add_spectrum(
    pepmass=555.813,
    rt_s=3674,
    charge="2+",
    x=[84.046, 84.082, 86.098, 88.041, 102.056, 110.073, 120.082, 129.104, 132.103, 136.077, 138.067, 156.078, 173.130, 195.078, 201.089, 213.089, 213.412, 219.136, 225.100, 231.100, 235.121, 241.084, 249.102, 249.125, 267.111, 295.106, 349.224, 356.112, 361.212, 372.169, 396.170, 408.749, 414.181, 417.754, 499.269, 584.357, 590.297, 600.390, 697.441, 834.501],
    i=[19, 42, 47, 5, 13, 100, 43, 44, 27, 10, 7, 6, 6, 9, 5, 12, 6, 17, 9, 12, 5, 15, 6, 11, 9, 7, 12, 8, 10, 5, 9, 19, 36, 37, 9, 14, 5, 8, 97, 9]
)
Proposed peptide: FEHPNVVRL, 0.99
PTMs: none; Molecular formula: C51H79N15O13; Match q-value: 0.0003
Fragment matches:
132.103	y1
600.390	y5
697.441	y6
349.224	y6++
834.501	y7
417.754	y7++
414.181	b3
396.170	b3-H2O
249.125	a2
235.121	int(HP)
249.102	int(EH-H2O)
267.111	int(EH)
84.046	immonium E-H2O
86.098	immonium L/I
102.056	immonium E
110.073	immonium H
120.082	immonium F

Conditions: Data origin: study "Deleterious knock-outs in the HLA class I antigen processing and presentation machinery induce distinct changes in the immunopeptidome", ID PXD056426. Sample: Homo sapiens. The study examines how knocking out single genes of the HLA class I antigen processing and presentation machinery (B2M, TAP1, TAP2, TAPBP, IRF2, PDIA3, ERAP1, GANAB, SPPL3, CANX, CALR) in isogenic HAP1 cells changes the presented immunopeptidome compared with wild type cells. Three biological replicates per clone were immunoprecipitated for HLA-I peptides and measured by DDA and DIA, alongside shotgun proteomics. Experimental condition: strain: HAP1; material: cultured cells; extract: HLA class I immunopeptides (W6/32 immunoprecipitation). A protease was not used on the sample before the peptides were measured. Instrument: Q Exactive HF; fragmentation: HCD.